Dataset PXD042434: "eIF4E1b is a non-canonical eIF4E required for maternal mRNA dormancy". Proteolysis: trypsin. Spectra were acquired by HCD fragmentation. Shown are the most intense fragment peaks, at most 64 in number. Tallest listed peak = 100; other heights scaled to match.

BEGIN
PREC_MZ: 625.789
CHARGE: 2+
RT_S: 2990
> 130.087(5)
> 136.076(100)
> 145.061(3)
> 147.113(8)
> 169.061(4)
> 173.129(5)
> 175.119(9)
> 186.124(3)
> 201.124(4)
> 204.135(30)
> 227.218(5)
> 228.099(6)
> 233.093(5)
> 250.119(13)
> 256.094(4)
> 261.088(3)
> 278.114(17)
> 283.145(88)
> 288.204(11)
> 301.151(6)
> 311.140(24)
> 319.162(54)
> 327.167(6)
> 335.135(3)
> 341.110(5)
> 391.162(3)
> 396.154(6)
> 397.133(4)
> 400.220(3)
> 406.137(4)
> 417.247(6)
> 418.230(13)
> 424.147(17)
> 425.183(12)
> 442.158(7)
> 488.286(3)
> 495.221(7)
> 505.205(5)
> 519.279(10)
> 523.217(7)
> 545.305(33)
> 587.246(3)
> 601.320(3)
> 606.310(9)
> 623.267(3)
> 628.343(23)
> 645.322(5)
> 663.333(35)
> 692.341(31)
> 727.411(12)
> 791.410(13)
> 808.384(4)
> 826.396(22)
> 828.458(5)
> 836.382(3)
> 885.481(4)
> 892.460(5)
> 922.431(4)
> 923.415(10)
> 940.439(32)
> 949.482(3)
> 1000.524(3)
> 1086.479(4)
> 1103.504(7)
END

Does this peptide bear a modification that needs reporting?
No modifications to list.

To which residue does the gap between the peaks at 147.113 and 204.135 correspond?
That is a gap of 57.022, so it matches glycine (G) (residue mass 57.021).

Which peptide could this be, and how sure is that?
FYDYGSTVNGK
Probability correct: 99%

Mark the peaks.
130.087 (y1-NH3) | 136.076 (immonium Y) | 145.061 (int. GS) | 147.113 (y1) | 173.129 (int. TV-CO) | 186.124 (y2-H2O) | 201.124 (int. TV) | 204.135 (y2) | 283.145 (a2) | 301.151 (y3-NH3) | 311.140 (b2) | 400.220 (y4-NH3) | 417.247 (y4) | 645.322 (y7-NH3) | 808.384 (y8-NH3) | 922.431 (y9-H2O) | 923.415 (y9-NH3) | 940.439 (y9) | 1086.479 (y10-NH3) | 1103.504 (y10)

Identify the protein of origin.
Pregnancy zone protein isoform X5 (a2m3a, A0A8M6YXV1), residues 375 to 385.

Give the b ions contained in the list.
b2.

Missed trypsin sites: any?
Zero.

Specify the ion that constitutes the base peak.
The m/z 136.076 peak is immonium Y, meaning the immonium ion of tyrosine.